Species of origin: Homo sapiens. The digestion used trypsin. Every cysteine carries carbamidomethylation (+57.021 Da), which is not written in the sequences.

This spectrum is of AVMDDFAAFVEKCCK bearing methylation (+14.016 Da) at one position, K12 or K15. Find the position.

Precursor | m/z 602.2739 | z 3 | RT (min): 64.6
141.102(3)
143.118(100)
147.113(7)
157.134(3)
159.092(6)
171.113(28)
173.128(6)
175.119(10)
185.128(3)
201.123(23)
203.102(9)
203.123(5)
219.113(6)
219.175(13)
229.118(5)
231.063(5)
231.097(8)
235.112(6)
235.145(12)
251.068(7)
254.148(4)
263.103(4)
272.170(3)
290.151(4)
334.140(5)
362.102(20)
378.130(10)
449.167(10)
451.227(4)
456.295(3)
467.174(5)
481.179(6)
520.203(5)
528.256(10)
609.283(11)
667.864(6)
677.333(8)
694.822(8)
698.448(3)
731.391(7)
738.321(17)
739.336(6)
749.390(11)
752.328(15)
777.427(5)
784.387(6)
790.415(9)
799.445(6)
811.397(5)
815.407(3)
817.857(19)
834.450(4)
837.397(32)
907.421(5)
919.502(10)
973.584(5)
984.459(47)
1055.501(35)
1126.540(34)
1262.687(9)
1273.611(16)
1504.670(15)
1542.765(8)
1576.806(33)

The modification is assigned to K12: AVMDDFAAFVEK(me)CCK. Modification at K12 explains y1 at 147.113 and y3 at 467.174; modification at K15 does not.

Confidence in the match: very likely, 90%
Peak annotations: [(143.118, "a2"), (147.113, "y1"), (171.113, "b2"), (201.123, "internal VE-CO"), (219.113, "internal FA"), (229.118, "internal VE"), (231.063, "internal DD"), (263.103, "internal DF"), (290.151, "internal FAA"), (334.140, "internal DFA"), (362.102, "internal MDD"), (378.130, "internal DDF"), (449.167, "y3-H2O"), (467.174, "y3"), (528.256, "y8 2+"), (609.283, "y4"), (694.822, "y11 2+"), (738.321, "y5"), (752.328, "y12 2+"), (817.857, "y13 2+"), (837.397, "y6"), (984.459, "y7"), (1055.501, "y8"), (1126.540, "y9"), (1273.611, "y10")]